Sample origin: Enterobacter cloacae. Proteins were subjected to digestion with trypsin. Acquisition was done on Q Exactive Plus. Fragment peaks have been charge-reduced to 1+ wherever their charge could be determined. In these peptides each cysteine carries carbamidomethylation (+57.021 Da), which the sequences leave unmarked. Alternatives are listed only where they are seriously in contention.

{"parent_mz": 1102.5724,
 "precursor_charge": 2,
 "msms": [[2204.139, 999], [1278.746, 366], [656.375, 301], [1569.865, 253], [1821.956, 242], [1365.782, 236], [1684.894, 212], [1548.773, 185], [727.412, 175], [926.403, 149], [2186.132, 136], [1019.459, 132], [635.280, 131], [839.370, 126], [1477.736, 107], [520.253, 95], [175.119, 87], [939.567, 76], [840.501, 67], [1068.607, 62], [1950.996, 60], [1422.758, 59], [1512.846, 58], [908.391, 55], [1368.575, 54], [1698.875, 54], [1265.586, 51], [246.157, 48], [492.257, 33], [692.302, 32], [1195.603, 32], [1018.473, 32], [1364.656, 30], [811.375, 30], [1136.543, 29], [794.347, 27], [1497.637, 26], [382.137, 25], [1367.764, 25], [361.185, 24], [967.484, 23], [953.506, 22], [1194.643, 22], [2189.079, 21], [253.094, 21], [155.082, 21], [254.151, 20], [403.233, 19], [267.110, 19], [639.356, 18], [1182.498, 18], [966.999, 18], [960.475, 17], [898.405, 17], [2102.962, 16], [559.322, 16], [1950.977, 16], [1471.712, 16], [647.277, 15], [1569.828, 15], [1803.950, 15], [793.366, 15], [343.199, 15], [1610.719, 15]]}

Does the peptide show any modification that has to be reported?
No, there is none to report.

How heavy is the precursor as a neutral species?
Mass (neutral) 2203.130 Da, computed as (m/z − 1.00728) × 2.

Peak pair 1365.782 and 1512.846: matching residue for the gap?
The gap equals 147.064 and corresponds to phenylalanine (F), which has a residue mass of 147.068.

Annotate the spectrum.
175.119 y1 | 403.233 y3 | 559.322 y5 | 656.375 y6 | 727.412 y7 | 840.501 y8 | 939.567 y9 | 1068.607 y10 | 1278.746 y12 | 1365.782 y13 | 1512.846 y14 | 1569.865 y15 | 1684.894 y16 | 1821.956 y17 | 1950.996 y18 | 155.082 b2 | 254.151 b3 | 520.253 b5 | 635.280 b6 | 692.302 b7 | 839.370 b8 | 926.403 b9 | 1136.543 b11 | 1265.586 b12 | 1364.656 b13 | 1477.736 b14 | 1548.773 b15 | 1803.950 y17-H2O | 966.999 y18-H2O(2+) | 967.484 y18-NH3(2+) | 908.391 b9-H2O | 492.257 a5 | 811.375 a8 | 898.405 a9 | 2204.139 precursor | 253.094 int(HD) | 267.110 int(EH) | 382.137 int(EHD)

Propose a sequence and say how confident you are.
GPVEHDGFSPIEVIAPGVIDR 99%

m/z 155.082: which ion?
The peak at m/z 155.082 comes from b2, that is, the first 2 residues (GP), charge 1+.

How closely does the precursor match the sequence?
m/z (calc) = 1102.5709; error = +1.3 ppm.